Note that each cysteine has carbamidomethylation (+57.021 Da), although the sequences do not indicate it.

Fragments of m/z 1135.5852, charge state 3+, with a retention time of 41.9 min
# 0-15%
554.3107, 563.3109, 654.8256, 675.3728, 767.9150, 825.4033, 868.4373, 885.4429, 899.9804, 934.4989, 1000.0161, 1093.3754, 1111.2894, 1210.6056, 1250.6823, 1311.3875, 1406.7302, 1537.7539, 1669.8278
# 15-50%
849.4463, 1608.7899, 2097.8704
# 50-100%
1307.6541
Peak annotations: b6 at 554.3107 | y5 at 563.3109 | b14^2 at 675.3728 | b16^2 at 767.9150 | y7 at 825.4033 | b17^2 at 849.4463 | b19^2 at 934.4989 | b20^2 at 1000.0161 | y11 at 1210.6056 | y12 at 1307.6541 | y13 at 1406.7302 | y14 at 1537.7539 | y15 at 1608.7899
What it could be:
1. VGRGPSPPVGFQVAANYVAMVPSGQIFDSSLEK - 0.90
Mods: none
Elemental formula: C153H238N40O46S
Calculated mass: 3403.7235 Da
Precursor mass error: +3.0 ppm
Intensity explained: 79%
Measured neutral mass: 3403.734 Da
Residues the ladder does not order: V1-S6, P7-A14, A15-N16, S23-I26, F27-D28, S29-K33

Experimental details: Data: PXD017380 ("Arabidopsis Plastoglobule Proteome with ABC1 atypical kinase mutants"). The sample is from Arabidopsis thaliana. Recorded for this sample: strain: Col-0; time: 2.5 weeks growth; medium: soil, 16 hour photoperiod. Protease for the digest: trypsin. Mass spectrometer used: Q Exactive.